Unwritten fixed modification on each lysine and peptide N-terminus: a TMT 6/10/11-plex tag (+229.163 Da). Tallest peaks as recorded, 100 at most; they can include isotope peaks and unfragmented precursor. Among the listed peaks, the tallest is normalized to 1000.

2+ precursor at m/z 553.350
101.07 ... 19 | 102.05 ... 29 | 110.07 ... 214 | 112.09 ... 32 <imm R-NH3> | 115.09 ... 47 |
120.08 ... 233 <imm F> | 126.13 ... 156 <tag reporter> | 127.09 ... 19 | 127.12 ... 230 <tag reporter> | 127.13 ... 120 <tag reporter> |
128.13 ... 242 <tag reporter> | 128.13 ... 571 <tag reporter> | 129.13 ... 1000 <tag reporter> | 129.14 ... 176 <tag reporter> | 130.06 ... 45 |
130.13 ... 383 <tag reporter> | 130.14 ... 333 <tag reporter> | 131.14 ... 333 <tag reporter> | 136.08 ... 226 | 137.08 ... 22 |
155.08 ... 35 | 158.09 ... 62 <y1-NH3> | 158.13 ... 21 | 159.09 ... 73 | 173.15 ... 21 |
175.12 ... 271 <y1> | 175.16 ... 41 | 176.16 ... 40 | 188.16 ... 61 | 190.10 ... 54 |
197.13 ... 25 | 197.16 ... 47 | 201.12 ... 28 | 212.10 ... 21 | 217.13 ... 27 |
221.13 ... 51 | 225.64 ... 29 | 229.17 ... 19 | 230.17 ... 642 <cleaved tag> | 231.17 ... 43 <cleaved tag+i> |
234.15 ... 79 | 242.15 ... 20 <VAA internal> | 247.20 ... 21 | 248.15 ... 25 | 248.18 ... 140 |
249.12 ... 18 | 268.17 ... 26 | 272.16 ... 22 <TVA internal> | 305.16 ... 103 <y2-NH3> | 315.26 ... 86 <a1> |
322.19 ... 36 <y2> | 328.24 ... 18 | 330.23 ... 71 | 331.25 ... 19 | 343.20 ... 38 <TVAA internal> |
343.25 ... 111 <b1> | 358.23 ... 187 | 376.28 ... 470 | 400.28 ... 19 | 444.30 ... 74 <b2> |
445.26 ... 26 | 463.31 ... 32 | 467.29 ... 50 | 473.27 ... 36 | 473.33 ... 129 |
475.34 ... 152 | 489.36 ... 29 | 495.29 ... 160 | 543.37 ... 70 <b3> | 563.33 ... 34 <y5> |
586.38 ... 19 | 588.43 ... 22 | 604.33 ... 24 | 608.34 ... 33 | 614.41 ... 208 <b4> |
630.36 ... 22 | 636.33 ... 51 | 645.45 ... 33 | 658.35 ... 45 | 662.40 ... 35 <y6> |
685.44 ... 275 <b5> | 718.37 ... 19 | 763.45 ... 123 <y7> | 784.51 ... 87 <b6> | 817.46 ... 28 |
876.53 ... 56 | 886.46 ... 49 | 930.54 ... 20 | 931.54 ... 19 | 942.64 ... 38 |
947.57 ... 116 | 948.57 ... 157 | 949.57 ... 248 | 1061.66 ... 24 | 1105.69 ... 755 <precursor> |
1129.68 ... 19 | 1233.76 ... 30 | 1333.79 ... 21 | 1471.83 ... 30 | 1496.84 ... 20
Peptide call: LTVAAVFR
Confidence: almost certain, 99%
Modified residues: only the fixed ones
Matched intensity: 63%
Bonds covered: 7 of 7
Specificity: one end was not made by the enzyme
Residues the ladder does not order: none

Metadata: In terms of species, the sample is from Homo sapiens. Sample details: material: esophageal biopsy; multiplexed: Barrett's esophagus, paired adjacent normal and non-Barrett's control biopsies. Peptides were produced with trypsin as the protease. Acquisition was done on Q Exactive HF-X. Note that fragments of known charge are reported as if singly charged.